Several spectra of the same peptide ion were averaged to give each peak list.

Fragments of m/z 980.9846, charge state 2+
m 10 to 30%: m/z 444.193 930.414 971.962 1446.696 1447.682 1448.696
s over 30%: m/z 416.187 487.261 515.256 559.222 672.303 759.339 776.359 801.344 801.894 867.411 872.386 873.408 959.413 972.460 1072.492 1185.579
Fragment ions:
ion	m/z
b4	416.187
y3	444.193
a5	487.261
b5	515.256
y4	559.222
y5	672.303
b7-NH3	759.339
b7	776.359
y6	801.344
y14^2	801.894
y15^2	867.411
y7	872.386
y8	959.413
precursor-H2O^2	971.962
precursor-NH3^2	972.460
y9	1072.492
y10	1185.579
y12	1446.696
y12 iso1	1447.682
y12 iso2	1448.696
Best hit: LNMGVNFLLSAEIDHC(cam)K
Match confidence: very high
Also possible: n/a
Theoretical neutral mass: 1959.9547 Da; Intensity explained: 92%; Bonds covered: 12 of 16; Residues the ladder does not order: L1-N2, N6-F7, H15-K17

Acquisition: Sample species: Zea mays. Peptides were fragmented with CID.